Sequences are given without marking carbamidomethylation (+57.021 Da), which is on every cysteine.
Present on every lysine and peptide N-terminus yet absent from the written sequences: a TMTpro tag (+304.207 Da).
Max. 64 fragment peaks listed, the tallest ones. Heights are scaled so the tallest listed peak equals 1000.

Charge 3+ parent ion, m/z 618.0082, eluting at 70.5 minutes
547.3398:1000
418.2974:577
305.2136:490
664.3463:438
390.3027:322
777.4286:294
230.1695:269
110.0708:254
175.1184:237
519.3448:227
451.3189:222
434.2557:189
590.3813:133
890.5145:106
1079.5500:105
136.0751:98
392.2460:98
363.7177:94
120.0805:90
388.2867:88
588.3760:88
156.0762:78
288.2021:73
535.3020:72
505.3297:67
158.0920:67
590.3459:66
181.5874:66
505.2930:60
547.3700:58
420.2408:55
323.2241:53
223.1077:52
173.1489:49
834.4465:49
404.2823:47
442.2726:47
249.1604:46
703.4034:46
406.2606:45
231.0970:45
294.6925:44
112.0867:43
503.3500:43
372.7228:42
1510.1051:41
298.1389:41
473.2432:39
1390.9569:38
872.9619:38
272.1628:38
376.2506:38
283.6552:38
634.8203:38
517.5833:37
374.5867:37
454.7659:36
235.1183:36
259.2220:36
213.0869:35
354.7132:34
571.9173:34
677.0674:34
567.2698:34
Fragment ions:
mz,ion
110.0708,imm H
294.6925,y2++
305.2136,cleaved tag
406.2606,a1
434.2557,b1
451.3189,y1
473.2432,y5-NH3++
535.3020,b2
588.3760,y2
664.3463,b3
703.4034,y3
777.4286,b4
834.4465,y4
890.5145,b5
Peptide candidates:
- ETEILQMDHK | 0.99
Modifications: only the fixed ones | Chemical formula: C68[13C]14H136N16[15N]4O25S | Calculated monoisotopic mass: 1851.0057 Da | Explained intensity: 32% | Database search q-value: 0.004

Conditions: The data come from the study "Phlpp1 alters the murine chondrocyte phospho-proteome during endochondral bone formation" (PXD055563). Sample organism: Mus musculus. Conditions of this sample: material: chondrocytes; extract: total protein (unenriched); fraction: 09. Digestion: trypsin. Spectra were acquired on Orbitrap Fusion Lumos.